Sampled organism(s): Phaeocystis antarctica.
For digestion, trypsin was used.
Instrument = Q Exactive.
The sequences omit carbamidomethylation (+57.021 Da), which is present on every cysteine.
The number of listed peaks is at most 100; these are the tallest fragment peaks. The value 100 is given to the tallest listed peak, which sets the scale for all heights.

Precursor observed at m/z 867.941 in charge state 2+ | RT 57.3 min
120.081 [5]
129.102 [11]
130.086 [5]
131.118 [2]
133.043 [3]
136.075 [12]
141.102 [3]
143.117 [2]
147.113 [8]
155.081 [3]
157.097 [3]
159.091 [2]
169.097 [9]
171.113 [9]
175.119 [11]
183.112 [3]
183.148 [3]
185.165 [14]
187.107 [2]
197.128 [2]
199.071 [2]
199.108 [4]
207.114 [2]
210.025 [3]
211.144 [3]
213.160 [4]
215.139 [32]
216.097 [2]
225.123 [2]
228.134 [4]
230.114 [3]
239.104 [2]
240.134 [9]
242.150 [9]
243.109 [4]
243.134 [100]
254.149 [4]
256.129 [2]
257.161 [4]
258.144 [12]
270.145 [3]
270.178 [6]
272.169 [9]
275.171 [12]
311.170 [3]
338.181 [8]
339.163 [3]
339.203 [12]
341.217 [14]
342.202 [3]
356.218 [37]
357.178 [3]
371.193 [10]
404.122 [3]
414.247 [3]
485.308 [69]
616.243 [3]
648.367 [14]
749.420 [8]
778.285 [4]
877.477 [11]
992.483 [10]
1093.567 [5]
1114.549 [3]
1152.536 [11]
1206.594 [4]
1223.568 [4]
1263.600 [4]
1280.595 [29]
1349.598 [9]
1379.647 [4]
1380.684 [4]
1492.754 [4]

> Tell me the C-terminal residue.
Residue: lysine (K).

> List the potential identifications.
IELVGACDGATYPIQK
Confidence in the match: near certain, 99%

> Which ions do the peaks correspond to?
y1-H2O 129.102; y1-NH3 130.086; C(cam) immonium 133.043; Y immonium 136.075; y1 147.113; internal VG 157.097; internal PI-CO 183.148; internal LV-CO 185.165; internal PI 211.144; internal LV 213.160; a2 215.139; b2-H2O 225.123; internal VGA 228.134; internal GAT 230.114; internal IQ 242.150; b2 243.134; y2-H2O 257.161; y2-NH3 258.144; y2 275.171; internal PIQ 339.203; internal LVGA 341.217; internal ELV 342.202; b3 356.218; internal GACD 404.122; y4 485.308; y5 648.367; y6 749.420; y8 877.477; y10 1152.536; y11 1223.568; y12 1280.595; y14 1492.754

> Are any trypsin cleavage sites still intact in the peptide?
No.

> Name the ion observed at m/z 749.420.
m/z 749.420 is identified as y6, representing the last 6 residues (TYPIQK), charge 1+.

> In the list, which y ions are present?
y1, y2, y4, y5, y6, y8, y10, y11, y12 and y14.